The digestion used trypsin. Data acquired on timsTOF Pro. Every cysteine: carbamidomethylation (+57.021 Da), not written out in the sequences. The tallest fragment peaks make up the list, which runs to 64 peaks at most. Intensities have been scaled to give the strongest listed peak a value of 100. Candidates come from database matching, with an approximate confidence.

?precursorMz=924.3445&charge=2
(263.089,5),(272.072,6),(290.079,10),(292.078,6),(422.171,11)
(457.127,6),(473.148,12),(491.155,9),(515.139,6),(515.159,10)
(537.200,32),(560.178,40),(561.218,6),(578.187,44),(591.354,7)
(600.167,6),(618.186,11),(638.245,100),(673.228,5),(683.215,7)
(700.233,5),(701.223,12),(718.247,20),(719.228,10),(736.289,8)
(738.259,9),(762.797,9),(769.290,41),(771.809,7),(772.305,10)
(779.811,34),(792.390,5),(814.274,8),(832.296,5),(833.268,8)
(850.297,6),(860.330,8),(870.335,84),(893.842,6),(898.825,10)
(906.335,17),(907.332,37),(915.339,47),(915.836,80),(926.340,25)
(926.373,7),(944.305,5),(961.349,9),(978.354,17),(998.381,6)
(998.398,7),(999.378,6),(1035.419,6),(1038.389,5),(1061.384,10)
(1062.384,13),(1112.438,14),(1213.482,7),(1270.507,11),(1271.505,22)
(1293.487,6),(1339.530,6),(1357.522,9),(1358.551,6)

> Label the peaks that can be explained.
{"272.072": "b_2-H2O", "290.079": "b_2", "422.171": "y_3", "473.148": "b_4-H2O", "491.155": "b_4", "537.200": "y_4", "560.178": "b_5-H2O", "578.187": "b_5", "618.186": "b_6-NH3", "638.245": "y_5", "718.247": "b_7-H2O", "719.228": "b_7-NH3", "736.289": "y_13 2+", "769.290": "y_6", "779.811": "y_14 2+", "832.296": "b_8-H2O", "833.268": "b_8-NH3", "850.297": "b_8", "870.335": "y_7", "915.339": "prec-H2O 2+", "915.836": "prec-NH3 2+", "978.354": "b_9", "998.398": "y_8", "1061.384": "b_10-H2O", "1062.384": "b_10-NH3", "1112.438": "y_9", "1213.482": "y_10", "1270.507": "y_11", "1293.487": "b_12-H2O", "1339.530": "y_12-H2O", "1357.522": "y_12"}

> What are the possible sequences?
#1 ECSNSGTNQTMTDCDK | 0.99